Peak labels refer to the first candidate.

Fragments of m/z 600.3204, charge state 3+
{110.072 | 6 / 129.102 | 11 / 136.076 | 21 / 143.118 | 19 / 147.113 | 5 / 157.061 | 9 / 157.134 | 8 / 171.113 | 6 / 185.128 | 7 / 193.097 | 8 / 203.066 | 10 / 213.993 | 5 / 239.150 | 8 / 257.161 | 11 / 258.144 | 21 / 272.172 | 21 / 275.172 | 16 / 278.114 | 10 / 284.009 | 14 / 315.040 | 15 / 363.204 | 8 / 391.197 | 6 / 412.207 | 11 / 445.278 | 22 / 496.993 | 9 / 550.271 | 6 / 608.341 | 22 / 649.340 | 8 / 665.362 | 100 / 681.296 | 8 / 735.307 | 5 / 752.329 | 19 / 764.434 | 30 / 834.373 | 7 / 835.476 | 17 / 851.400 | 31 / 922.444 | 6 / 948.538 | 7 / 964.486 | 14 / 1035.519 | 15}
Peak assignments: 110.072 is imm H | 129.102 is y1-H2O | 136.076 is imm Y | 143.118 is int. AV-CO | 147.113 is y1 | 157.134 is int. LA-CO | 171.113 is int. AV | 185.128 is int. LA | 203.066 is b2 | 257.161 is y2-H2O | 258.144 is y2-NH3 | 275.172 is y2 | 278.114 is int. GYG | 391.197 is int. AVGY | 445.278 is y4 | 608.341 is y5 | 665.362 is y6 | 681.296 is b6 | 735.307 is b7-NH3 | 752.329 is b7 | 764.434 is y7 | 834.373 is b8-NH3 | 835.476 is y8 | 851.400 is b8 | 964.486 is b9 | 1035.519 is b10
Ranking:
- SDNLNHAVLAVGYGIQK	0.99
Modifications: none
Chemical formula: C79H127N23O25
Explained intensity: 77%
Cleavages seen: 11 of 16
Protein match: Cathepsin K (CTSK, P43235)
Residues: 271-287

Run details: The sample under study is from Homo sapiens. Fragmentation method: HCD.